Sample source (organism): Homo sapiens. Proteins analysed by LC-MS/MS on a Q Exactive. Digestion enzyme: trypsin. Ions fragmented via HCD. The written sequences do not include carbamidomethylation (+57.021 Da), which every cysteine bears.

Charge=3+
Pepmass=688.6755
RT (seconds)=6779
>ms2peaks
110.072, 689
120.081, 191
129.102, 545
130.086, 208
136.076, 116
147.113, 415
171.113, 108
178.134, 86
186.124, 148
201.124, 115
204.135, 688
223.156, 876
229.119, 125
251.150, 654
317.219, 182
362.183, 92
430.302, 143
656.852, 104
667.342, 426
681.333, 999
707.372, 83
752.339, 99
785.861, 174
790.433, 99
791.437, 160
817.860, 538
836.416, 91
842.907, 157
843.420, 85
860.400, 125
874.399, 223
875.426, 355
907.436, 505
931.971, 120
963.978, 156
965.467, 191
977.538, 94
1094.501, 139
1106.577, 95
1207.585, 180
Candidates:
- HIEEGGESRYM[Oxidation]ITDIIGK 90%
PTMs: oxidation on M11
Elemental formula: C88H142N24O31S
Mass error: +2.6 ppm
Protein match: Acetyl-CoA carboxylase 2 (ACACB, O00763)
Order taken from the database: E4-E7, S8-D14
Annotation: a2 = 223.156, imm. H = 110.072, y2 = 204.135, b2 = 251.150, y1-H2O = 129.102, b14^2 = 817.860, y16^2 = 907.436, p-CH4SO^3 = 667.342, y1 = 147.113, b15^2 = 874.399, y1-NH3 = 130.086, y3 = 317.219, y15^2 = 842.907, y17^2 = 963.978, y2-H2O = 186.124, y4 = 430.302, internal DI = 229.119, imm. Y = 136.076, internal DI-CO = 201.124, internal IG = 171.113, y11^2 = 656.852, b3-H2O = 362.183